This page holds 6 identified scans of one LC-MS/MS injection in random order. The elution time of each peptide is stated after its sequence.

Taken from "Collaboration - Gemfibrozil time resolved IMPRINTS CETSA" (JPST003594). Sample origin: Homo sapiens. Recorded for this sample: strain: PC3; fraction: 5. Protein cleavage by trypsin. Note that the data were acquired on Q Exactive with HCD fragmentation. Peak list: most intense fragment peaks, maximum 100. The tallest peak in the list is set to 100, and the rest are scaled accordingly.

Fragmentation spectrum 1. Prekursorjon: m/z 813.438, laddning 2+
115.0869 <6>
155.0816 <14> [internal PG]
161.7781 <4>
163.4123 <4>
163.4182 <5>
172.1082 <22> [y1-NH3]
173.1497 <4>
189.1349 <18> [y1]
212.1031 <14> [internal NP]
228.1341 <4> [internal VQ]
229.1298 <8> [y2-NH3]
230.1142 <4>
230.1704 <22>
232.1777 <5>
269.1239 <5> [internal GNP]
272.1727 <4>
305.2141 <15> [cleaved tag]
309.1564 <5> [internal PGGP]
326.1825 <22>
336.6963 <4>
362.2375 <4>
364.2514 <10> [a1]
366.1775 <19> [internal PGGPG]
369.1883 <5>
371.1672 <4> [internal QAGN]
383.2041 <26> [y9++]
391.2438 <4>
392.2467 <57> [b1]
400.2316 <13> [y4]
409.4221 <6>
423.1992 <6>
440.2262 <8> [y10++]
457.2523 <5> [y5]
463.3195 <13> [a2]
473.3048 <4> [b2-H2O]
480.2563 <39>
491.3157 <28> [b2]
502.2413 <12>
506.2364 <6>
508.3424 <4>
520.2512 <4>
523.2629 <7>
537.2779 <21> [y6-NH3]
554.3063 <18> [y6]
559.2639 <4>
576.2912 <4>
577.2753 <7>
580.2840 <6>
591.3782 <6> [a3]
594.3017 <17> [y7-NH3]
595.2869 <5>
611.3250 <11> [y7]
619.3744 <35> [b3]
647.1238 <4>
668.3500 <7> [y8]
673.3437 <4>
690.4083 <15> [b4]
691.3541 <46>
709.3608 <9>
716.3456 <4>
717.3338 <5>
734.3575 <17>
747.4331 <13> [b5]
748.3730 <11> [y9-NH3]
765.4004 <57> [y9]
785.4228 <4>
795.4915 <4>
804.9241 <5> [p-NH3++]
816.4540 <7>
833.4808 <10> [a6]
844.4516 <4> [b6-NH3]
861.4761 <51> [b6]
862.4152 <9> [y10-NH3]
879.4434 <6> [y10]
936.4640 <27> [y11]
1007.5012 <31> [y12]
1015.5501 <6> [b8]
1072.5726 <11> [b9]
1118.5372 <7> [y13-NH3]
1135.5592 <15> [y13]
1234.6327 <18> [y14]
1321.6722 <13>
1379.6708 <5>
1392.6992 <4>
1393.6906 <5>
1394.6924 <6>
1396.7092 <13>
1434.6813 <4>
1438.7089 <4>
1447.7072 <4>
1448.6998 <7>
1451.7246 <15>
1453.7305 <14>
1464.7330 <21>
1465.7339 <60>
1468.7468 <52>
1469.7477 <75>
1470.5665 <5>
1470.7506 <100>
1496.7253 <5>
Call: (tmtpro)-SVQAGNPGGPGPGGR(me) (90%)
Recorded at 29.9 min

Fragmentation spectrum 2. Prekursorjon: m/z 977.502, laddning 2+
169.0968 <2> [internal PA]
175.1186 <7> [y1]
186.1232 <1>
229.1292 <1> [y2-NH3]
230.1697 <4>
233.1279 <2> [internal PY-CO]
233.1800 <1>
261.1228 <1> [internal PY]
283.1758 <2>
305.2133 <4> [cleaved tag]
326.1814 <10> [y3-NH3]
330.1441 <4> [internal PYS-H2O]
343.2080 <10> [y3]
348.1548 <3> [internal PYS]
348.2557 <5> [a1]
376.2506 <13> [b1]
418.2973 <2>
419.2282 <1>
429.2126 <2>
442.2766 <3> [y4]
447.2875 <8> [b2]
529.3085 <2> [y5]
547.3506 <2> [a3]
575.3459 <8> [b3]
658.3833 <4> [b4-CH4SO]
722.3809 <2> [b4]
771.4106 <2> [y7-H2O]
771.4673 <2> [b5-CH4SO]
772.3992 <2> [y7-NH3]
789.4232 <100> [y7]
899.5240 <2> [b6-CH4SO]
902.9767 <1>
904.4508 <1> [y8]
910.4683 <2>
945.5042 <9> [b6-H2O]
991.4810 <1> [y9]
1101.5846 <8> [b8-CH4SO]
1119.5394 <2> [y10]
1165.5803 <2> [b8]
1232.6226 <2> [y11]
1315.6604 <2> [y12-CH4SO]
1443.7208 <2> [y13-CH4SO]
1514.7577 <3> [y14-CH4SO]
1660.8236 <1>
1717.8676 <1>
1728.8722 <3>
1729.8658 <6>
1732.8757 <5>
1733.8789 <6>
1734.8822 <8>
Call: (tmtpro)-AAQM(ox)LQSDPYSVPAR (99%)
Recorded at 42.3 min

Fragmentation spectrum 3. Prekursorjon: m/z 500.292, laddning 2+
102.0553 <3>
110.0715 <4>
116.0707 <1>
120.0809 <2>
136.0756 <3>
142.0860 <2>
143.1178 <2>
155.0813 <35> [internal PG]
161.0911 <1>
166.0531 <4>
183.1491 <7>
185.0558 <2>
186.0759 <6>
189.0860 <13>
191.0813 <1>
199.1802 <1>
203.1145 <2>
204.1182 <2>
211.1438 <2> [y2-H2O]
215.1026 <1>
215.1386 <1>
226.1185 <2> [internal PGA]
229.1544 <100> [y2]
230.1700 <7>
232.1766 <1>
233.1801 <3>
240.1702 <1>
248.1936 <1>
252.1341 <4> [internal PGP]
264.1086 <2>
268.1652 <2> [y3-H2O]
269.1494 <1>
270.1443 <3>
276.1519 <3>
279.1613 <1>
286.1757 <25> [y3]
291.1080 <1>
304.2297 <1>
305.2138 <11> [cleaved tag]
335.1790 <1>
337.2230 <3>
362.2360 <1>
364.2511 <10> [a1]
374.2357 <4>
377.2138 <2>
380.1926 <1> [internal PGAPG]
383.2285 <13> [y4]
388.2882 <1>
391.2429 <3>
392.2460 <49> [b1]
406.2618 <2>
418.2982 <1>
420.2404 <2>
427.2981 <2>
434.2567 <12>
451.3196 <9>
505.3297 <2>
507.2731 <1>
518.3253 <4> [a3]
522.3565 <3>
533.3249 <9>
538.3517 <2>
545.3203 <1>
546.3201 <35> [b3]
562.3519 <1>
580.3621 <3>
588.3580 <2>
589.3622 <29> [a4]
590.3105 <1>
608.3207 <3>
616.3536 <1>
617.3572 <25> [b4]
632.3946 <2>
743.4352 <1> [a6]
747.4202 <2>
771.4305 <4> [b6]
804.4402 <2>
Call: (tmtpro)-SPGAPGPL (95%)
Recorded at 46.9 min

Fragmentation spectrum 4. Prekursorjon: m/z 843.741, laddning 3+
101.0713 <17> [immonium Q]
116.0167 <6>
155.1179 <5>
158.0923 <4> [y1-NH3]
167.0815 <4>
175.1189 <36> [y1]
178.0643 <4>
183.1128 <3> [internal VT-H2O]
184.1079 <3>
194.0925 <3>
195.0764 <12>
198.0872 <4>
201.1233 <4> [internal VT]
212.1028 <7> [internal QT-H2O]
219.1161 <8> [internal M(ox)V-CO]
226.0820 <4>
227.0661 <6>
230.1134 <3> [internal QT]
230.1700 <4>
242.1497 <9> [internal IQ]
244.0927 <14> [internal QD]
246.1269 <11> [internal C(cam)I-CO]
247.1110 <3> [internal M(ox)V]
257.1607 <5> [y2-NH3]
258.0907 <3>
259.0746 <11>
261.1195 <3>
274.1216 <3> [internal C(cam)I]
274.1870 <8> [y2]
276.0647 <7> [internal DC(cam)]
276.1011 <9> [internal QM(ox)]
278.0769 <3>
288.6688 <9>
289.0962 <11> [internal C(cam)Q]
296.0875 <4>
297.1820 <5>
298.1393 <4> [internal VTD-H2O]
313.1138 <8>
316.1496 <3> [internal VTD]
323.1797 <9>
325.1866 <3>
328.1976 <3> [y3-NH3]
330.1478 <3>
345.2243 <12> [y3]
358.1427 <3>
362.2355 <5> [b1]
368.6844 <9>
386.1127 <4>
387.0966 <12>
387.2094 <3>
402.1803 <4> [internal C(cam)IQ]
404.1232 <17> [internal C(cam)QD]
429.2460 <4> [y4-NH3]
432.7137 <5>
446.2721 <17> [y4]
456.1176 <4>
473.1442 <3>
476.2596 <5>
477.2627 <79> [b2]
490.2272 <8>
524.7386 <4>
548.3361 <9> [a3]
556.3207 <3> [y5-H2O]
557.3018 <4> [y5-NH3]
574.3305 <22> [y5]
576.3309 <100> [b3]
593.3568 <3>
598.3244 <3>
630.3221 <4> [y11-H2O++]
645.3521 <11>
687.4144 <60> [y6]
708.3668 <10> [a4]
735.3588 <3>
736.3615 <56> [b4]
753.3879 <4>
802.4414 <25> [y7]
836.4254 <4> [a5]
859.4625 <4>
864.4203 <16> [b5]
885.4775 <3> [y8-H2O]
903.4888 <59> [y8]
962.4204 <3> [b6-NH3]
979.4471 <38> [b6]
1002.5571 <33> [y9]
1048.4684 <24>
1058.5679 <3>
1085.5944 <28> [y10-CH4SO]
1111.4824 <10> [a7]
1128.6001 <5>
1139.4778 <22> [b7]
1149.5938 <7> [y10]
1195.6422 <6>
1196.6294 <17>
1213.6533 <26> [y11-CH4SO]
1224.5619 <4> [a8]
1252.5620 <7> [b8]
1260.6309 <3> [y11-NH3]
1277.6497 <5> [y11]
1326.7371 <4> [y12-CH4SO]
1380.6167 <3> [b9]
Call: (tmtpro)-GDVC(cam)QDC(cam)IQM(ox)VTDIQTAVR (99%)
Recorded at 53.6 min

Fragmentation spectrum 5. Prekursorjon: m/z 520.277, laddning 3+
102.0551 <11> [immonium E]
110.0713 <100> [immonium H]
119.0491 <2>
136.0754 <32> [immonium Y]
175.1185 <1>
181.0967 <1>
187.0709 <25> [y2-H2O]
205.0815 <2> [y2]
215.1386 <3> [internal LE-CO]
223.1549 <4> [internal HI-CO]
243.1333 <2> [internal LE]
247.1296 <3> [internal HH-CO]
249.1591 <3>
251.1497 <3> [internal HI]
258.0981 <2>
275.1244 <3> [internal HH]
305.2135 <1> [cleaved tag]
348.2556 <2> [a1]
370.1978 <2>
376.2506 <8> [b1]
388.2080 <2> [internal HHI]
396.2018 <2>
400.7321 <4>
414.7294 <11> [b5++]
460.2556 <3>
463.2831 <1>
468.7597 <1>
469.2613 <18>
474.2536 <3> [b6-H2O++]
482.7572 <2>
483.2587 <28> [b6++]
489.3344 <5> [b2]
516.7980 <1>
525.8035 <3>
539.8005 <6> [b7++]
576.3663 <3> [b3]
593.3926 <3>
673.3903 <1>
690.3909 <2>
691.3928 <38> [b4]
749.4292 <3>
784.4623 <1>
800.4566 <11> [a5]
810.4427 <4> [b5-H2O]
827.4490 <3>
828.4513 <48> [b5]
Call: (tmtpro)-ALSDHHIYLEG (99%)
Recorded at 41.5 min

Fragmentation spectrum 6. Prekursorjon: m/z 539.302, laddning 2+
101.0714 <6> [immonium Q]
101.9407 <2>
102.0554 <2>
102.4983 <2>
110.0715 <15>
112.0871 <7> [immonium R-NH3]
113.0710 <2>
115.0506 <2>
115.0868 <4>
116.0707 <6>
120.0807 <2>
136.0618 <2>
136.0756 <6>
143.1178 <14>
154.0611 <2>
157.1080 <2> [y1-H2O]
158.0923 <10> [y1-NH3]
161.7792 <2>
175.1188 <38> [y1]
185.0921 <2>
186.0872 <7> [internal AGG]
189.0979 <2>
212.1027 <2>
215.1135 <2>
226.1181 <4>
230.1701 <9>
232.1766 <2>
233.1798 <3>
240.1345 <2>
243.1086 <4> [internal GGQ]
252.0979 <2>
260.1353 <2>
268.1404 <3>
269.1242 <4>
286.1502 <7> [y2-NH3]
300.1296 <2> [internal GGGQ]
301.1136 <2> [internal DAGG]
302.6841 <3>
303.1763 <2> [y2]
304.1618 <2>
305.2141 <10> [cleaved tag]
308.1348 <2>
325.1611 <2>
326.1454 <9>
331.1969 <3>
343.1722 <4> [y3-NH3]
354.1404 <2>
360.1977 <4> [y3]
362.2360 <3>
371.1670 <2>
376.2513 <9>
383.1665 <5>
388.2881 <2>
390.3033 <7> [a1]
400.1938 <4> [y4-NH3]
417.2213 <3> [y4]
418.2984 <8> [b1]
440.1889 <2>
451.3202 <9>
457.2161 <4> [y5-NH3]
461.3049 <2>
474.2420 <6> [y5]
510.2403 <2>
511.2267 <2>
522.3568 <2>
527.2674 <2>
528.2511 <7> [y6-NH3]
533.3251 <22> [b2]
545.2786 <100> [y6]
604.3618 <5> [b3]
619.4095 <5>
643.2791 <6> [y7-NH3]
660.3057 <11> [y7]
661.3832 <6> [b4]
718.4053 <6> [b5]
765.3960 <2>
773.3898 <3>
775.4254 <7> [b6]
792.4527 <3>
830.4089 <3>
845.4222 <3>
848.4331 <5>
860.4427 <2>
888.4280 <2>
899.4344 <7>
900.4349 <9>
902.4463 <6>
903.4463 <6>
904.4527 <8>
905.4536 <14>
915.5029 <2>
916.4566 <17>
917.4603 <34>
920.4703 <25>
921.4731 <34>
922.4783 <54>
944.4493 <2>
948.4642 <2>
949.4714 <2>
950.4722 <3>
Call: (tmtpro)-LDAGGGQR (99%)
Recorded at 27.7 min